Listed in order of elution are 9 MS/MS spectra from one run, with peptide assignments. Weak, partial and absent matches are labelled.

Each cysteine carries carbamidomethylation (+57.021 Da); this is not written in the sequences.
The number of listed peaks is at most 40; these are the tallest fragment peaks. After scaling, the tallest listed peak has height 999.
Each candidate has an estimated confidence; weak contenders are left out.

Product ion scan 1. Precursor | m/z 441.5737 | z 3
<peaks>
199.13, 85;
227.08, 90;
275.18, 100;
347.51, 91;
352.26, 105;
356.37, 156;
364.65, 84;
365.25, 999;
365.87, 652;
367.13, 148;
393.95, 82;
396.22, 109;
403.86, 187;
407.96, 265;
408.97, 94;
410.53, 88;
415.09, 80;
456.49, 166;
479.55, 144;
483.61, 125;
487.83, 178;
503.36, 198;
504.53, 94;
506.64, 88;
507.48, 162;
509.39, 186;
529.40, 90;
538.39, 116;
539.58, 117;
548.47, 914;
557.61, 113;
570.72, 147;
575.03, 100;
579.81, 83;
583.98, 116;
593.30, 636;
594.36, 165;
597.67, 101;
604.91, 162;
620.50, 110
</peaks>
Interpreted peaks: -
Top hit: no reliable match

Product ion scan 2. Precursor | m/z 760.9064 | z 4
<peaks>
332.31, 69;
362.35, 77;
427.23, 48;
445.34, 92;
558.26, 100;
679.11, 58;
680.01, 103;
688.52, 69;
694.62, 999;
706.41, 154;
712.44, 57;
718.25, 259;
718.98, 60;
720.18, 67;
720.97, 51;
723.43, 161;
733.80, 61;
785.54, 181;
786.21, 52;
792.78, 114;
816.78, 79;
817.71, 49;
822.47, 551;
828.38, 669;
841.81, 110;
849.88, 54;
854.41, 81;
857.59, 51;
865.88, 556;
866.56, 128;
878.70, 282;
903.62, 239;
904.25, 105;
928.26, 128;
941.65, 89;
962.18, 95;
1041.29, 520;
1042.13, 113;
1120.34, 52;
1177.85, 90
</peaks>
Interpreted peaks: -
Top hit: unassigned

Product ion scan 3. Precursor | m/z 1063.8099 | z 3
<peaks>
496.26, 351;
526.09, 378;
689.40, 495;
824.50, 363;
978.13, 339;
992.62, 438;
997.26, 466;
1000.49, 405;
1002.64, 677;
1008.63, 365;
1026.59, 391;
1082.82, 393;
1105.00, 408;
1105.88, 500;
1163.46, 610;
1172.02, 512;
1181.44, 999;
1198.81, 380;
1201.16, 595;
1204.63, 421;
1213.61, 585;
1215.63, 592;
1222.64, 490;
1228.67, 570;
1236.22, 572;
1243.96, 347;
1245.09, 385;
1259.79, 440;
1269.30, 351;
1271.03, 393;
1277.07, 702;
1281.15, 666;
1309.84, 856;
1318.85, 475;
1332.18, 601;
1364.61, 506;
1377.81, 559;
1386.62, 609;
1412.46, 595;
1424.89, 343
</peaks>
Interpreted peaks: -
Top hit: unidentified

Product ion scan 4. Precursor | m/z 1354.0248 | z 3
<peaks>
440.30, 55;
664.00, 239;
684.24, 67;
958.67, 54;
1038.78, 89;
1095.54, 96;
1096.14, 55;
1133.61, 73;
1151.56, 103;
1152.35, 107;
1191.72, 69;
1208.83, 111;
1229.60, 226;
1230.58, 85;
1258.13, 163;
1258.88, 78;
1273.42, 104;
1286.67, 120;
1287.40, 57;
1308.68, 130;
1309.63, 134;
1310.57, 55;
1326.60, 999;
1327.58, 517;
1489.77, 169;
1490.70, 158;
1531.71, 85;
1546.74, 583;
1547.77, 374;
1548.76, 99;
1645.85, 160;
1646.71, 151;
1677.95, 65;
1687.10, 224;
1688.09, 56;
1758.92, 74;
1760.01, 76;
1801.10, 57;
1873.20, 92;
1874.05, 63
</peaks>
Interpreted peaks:
y_3: 440.30
y_5: 684.24
y_9: 1229.60
y_10: 1326.60
y_10 2+: 664.00
y_11: 1489.77
y_12: 1546.74
y_13: 1645.85
y_14: 1758.92
y_32 3+: 1273.42
b_18 2+: 1038.78
b_20 2+: 1151.56
b_22 2+: 1258.13
b_23 2+: 1286.67
y_10-H2O: 1308.68
y_10-NH3: 1309.63
b_19 2+ or b_10-H2O: 1095.54
y_9 isotope: 1230.58
y_10-NH3 isotope: 1310.57
y_10 isotope: 1327.58
y_11 isotope: 1490.70
y_12 isotope: 1547.77
y_13 isotope: 1646.71
y_14 isotope: 1760.01
Top hit: KDPYGKPVDLWACGVILYILLVGYPPFWDEDQHR, probability 90%
Calculated mass: 4059.0393 Da | Bond coverage: 10 of 33

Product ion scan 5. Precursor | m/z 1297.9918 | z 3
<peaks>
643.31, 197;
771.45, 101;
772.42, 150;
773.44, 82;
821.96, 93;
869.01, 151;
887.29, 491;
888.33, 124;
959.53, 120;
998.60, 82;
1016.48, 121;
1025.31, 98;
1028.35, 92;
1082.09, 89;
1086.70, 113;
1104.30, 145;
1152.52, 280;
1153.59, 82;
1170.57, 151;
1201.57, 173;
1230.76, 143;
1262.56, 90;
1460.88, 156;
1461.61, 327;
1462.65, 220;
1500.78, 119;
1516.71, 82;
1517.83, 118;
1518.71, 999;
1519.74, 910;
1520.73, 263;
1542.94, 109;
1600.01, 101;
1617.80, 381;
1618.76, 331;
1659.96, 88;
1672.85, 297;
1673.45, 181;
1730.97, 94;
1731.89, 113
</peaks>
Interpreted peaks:
y_6: 771.45
y_8: 1104.30
y_9: 1201.57
y_11: 1461.61
y_12: 1518.71
y_13: 1617.80
y_14: 1730.97
y_25 2+: 1516.71
b_11: 1230.76
b_15: 1659.96
b_16 2+: 887.29
b_18 2+: 1025.31
y_12-H2O: 1500.78
b_17-H2O 2+: 959.53
b_30-H2O 2+: 1731.89
y_11 isotope: 1462.65
y_12 isotope: 1519.74
y_13 isotope: 1618.76
Top hit: EAYGKPVDIWACGVILYILLVGYPPFWDEDQHK, probability 90%
Calculated mass: 3890.9382 Da | Bond coverage: 12 of 32

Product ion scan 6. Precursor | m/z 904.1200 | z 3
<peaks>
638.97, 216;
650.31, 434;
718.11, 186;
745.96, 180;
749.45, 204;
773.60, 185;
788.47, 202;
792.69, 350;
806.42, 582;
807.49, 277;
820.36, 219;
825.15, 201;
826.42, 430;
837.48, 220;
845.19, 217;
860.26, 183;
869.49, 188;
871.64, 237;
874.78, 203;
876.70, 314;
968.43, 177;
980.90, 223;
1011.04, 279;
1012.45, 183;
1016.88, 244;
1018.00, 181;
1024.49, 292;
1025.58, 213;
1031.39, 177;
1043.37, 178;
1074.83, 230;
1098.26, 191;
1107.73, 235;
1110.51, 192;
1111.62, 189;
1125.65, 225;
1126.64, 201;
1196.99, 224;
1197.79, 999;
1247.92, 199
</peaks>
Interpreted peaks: -
Top hit: not identified

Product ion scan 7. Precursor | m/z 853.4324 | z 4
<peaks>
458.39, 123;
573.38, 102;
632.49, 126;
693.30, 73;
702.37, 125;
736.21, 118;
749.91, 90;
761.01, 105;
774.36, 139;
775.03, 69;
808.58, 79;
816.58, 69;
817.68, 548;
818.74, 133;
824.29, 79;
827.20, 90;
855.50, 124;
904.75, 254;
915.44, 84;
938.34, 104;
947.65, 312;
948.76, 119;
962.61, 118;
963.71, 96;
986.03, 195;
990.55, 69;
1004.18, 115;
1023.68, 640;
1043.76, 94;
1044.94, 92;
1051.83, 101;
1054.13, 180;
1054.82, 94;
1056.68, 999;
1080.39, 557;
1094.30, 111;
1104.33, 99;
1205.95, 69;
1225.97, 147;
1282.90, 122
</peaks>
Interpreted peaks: -
Top hit: no confident match

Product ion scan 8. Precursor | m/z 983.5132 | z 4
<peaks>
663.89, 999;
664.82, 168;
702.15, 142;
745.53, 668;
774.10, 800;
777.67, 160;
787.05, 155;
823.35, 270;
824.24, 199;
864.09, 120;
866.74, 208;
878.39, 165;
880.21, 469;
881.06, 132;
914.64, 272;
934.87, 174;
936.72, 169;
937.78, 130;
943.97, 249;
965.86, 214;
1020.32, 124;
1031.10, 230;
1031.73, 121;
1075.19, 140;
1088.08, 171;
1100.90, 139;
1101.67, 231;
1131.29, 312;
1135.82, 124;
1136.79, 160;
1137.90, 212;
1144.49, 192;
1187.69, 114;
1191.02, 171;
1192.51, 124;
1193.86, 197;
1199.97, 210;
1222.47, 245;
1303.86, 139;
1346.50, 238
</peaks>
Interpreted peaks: -
Top hit: unidentified

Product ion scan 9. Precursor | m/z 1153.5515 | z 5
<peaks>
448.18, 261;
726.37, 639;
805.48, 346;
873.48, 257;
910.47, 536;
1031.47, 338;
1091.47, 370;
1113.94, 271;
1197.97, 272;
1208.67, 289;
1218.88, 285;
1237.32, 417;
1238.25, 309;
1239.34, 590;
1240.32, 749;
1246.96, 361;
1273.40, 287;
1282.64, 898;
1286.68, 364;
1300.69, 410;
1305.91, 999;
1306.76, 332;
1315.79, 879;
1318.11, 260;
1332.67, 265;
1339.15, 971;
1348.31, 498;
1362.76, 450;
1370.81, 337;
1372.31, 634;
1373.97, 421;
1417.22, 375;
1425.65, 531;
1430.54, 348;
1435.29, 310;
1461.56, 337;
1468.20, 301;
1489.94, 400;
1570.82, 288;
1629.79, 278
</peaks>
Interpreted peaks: -
Top hit: no reliable match

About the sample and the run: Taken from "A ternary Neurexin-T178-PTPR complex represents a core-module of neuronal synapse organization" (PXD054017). Species in the dataset: Mus musculus and Rattus norvegicus. Multi-epitope affinity purifications with many antibodies against synaptic proteins, using solubilized mouse brain membranes, were analysed by label-free MS to map trans-synaptic protein networks; IgG and target-knockout APs serve as negative controls. Knockdown of the tetraspanin T178B in cultured neurons tested its role in the Neurexin-T178-PTPR core module. Experimental condition: material: brain membrane fraction; treatment: control IgG affinity purification; method: Orbitrap Elite, CID top10. Protease for the digest: trypsin. Fragmentation | CID. The fragment scans are low resolution (about ±0.5 m/z).